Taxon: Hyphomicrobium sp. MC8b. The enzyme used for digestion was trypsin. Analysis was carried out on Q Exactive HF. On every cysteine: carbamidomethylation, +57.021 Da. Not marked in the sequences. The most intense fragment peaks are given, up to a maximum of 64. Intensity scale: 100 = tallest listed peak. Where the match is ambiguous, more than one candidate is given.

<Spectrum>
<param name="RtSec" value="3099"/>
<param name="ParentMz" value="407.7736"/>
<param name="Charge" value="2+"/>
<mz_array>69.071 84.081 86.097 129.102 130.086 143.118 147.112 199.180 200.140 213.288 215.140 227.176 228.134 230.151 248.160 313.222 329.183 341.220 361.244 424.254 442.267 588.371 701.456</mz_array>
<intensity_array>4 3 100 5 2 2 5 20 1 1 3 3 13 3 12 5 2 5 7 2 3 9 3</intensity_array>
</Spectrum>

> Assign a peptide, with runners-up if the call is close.
ILGGILTK (99%)

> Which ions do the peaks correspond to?
immonium K-NH3 84.081 | immonium L/I 86.097 | y1-H2O 129.102 | y1-NH3 130.086 | y1 147.112 | a2 199.180 | internal LT 215.140 | b2 227.176 | internal LGG 228.134 | y2-H2O 230.151 | y2 248.160 | a4 313.222 | b4 341.220 | y3 361.244 | y6 588.371 | y7 701.456

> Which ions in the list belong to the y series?
y1, y2, y3, y6 and y7.

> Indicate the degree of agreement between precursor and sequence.
The error is +0.3 ppm, given a calculated m/z of 407.7735.

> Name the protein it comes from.
Glycine betaine/proline transport system substrate-binding protein (SAMN04488557_3011, A0A1I7NR41, Hyphomicrobium facile), residues 52 to 59.